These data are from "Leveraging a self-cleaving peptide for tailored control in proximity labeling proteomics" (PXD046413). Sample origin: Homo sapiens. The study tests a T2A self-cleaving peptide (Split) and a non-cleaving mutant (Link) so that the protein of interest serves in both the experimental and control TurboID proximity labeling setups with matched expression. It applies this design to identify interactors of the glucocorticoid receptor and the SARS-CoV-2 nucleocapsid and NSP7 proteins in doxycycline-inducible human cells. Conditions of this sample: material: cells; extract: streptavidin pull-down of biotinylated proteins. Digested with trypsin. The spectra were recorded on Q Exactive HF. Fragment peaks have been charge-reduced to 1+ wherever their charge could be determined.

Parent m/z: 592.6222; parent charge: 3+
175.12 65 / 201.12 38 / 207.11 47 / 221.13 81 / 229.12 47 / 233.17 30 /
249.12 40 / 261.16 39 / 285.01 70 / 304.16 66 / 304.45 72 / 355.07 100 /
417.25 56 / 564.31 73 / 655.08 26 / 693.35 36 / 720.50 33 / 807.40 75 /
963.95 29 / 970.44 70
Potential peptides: {"TFVEESIYNEFLER": 0.99}
Formula: C81H118N18O27 | Theoretical neutral mass: 1774.8414 Da | Matched intensity: 65% | Cleavages seen: 8 of 13 | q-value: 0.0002 | Taxon: Homo sapiens | Observed mass: 1774.845 Da | Residues the ladder does not order: T1-F2, V3-I7
Fragment annotation: 175.12 = y1 +R | 304.16 = y2 +E | 417.25 = y3 +L | 564.31 = y4 +F | 693.35 = y5 +E | 807.40 = y6 +N | 970.44 = y7 +Y | 249.12 = b2 +TF | 221.13 = a2 | 201.12 = int. SI | 229.12 = int. VE | 233.17 = int. FL-CO | 261.16 = int. FL